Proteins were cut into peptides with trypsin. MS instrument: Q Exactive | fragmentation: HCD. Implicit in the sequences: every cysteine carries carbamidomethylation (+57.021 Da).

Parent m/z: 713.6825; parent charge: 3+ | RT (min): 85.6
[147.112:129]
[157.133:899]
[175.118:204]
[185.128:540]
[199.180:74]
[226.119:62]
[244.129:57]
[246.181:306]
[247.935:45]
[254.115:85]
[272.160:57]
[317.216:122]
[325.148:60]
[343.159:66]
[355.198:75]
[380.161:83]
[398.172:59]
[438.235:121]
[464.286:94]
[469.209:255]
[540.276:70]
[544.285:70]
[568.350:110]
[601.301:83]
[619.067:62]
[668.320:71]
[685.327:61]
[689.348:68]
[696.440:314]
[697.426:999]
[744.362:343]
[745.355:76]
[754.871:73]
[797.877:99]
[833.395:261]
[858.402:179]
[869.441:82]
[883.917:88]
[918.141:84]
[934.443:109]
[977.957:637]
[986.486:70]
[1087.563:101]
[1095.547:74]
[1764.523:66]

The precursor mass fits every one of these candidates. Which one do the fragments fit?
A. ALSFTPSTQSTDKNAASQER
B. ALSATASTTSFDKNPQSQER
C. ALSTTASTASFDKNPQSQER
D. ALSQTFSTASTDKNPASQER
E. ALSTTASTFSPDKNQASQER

ALSTTASTASFDKNPQSQER, choice C.

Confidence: very strong
Assigned peaks: 175.118 -> y1, 744.362 -> y6, 858.402 -> y7, 668.320 -> y11 2+, 797.877 -> y14 2+, 833.395 -> y15 2+, 883.917 -> y16 2+, 934.443 -> y17 2+, 977.957 -> y18 2+, 185.128 -> b2, 272.160 -> b3, 745.355 -> y13-H2O 2+, 355.198 -> b4-H2O, 157.133 -> a2, 226.119 -> int PQ, 244.129 -> int DK